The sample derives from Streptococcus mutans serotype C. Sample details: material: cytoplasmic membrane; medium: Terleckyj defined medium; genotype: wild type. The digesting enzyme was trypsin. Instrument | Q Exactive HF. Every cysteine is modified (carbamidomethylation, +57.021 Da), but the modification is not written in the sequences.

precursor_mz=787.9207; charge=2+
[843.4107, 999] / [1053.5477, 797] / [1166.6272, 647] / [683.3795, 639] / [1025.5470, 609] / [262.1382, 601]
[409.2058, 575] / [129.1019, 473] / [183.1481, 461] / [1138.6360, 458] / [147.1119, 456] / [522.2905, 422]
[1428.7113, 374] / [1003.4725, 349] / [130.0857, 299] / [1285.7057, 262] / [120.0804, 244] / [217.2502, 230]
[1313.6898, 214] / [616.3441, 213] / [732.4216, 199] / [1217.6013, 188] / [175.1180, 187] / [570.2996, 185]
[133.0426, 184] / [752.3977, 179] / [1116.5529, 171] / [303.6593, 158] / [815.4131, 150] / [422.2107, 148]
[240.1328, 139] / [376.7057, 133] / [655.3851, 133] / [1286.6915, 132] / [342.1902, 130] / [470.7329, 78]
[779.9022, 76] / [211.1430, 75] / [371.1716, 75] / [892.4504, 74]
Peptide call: REGNLICPILFDK
Chance of being right: 99%
Next best: none close
Modified residues: only the fixed ones | Chemical formula: C70H115N19O20S | Calculated mass: 1573.8286 Da | Bond coverage: 8 of 12 | Organism: Streptococcus mutans | Precursor neutral mass: 1573.827 Da | Stretches of unproven order: R1-L5
Marked peaks:
[843.4107, 999] [b7] / [1053.5477, 797] [b9] / [1166.6272, 647] [b10] / [683.3795, 639] [b6] / [1025.5470, 609] [a9] / [262.1382, 601] [y2]
[409.2058, 575] [y3] / [129.1019, 473] [y1-H2O] / [183.1481, 461] [PI-CO internal] / [1138.6360, 458] [a10] / [147.1119, 456] [y1] / [522.2905, 422] [y4]
[1428.7113, 374] [b12] / [1003.4725, 349] [unassigned] / [130.0857, 299] [y1-NH3] / [1285.7057, 262] [a11] / [120.0804, 244] [imm. F] / [217.2502, 230] [unassigned]
[1313.6898, 214] [b11] / [616.3441, 213] [unassigned] / [732.4216, 199] [y6] / [1217.6013, 188] [unassigned] / [175.1180, 187] [unassigned] / [570.2996, 185] [b5]
[133.0426, 184] [imm. C(cam)] / [752.3977, 179] [unassigned] / [1116.5529, 171] [unassigned] / [303.6593, 158] [unassigned] / [815.4131, 150] [a7] / [422.2107, 148] [b7^2]
[240.1328, 139] [unassigned] / [376.7057, 133] [unassigned] / [655.3851, 133] [a6] / [1286.6915, 132] [unassigned] / [342.1902, 130] [b6^2] / [470.7329, 78] [b8^2]
[779.9022, 76] [unassigned] / [211.1430, 75] [PI internal] / [371.1716, 75] [ICP internal] / [892.4504, 74] [y7]